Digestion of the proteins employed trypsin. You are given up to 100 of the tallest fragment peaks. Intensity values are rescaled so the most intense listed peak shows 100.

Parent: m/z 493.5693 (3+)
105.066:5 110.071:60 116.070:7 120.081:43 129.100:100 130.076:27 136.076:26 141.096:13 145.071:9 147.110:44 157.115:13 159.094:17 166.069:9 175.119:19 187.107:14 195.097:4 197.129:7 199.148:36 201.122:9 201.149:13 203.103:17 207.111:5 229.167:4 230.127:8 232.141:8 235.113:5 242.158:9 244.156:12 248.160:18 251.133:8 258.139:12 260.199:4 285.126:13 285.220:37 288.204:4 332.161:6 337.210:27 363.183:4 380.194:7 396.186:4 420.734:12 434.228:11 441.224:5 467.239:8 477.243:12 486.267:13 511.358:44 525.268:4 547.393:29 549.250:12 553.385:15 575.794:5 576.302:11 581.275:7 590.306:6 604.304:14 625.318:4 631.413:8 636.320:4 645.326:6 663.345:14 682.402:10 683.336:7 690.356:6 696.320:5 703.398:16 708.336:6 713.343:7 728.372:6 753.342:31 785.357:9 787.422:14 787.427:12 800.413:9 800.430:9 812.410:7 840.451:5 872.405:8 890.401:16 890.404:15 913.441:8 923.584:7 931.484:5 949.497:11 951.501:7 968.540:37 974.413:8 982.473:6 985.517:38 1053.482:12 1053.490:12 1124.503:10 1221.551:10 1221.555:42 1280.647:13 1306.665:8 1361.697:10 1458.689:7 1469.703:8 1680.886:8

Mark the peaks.
y2 at 248.160, y4 at 434.228, y5 at 549.250, y6 at 696.320, y7 at 753.342, y8 at 890.401, y10 at 1124.503, y11 at 1221.555, y2-NH3^2 at 116.070, PAY internal at 332.161, H immonium at 110.071, F immonium at 120.081, Y immonium at 136.076

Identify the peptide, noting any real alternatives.
#1 SGIPAYHGFDGETK [99%]

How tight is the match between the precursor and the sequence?
Expected m/z 493.5685; deviation +1.6 ppm.

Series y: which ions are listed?
y2, y4, y5, y6, y7, y8, y10 and y11.